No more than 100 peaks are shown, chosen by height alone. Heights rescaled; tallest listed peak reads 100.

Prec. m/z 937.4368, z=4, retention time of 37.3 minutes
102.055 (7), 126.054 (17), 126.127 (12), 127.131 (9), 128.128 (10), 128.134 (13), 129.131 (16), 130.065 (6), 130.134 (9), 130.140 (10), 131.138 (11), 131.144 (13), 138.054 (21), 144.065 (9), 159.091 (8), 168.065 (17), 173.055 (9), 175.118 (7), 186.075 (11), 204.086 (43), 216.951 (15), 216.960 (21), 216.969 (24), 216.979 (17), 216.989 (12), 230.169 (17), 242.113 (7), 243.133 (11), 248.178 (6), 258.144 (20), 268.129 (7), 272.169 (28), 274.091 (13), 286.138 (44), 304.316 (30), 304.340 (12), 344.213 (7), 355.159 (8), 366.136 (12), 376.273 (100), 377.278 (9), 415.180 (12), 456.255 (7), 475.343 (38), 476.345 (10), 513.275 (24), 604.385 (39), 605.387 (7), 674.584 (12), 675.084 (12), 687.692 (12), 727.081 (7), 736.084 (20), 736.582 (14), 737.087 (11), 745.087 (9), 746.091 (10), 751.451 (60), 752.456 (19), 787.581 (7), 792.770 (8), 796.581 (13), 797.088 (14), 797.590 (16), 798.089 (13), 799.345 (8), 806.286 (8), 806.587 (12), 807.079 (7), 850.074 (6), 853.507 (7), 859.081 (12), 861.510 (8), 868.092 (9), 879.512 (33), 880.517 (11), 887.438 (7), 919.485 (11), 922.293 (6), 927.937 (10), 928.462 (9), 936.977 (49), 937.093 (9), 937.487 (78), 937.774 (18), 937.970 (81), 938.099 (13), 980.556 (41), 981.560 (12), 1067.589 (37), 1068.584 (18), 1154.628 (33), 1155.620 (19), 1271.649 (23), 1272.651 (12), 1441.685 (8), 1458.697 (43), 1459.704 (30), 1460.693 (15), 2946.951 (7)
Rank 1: no reliable match

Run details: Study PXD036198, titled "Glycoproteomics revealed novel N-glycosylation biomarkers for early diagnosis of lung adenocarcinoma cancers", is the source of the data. Sample species: Homo sapiens. Plasma digested with trypsin, TMT 10plex labelled, high-pH fractionated, HILIC N-glycopeptide enrichment, PNGase F deglycosylation, C18 desalting; nanoLC-MS/MS on Q Exactive HF-X, data-dependent HCD top 20. Sample details: material: blood plasma; extract: HILIC-enriched N-glycopeptides, deglycosylated with PNGase F; mixed groups: stage I lung adenocarcinoma and healthy controls. Enzymatic digestion was performed using trypsin. For these spectra the fragmentation method was HCD.